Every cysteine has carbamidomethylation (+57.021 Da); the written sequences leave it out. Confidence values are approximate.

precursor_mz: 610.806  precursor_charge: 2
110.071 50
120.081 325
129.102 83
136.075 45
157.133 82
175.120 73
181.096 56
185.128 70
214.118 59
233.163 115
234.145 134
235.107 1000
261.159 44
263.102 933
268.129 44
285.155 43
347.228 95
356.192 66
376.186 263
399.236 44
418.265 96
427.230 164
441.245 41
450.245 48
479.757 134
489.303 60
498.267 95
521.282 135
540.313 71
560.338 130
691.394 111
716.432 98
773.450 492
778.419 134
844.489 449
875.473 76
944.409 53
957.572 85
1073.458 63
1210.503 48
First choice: DFT[Dehydrated]PSGIAGAFR, probability 90%
Formula: C56H81N15O16; Theoretical neutral mass: 1219.5986 Da; Cleavages seen: 7 of 11; Protein match: ATP synthase F(0) complex subunit f, mitochondrial (Atp5mf, P56135); Location: 28-39; Species: Mus musculus; Residues whose order the peaks leave open: D1-F2, G6-I7, G9-F11
Fragment ions:
120.08 → F immonium
157.13 → internal IA-CO
175.12 → y_1
181.10 → internal T[Dehydrated]P
185.13 → internal IA
235.11 → a_2
263.10 → b_2
268.13 → internal T[Dehydrated]PS
450.25 → y_4
479.76 → y_10^2+
521.28 → y_5
691.39 → y_7
778.42 → y_8
875.47 → y_9

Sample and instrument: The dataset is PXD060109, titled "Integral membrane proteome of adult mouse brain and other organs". Species: Mus musculus. Recorded for this sample: genotype: wild type; material: kidney; extract: integral membrane fraction (carbonate-extracted); time: adult. Peptides were generated by digestion with trypsin.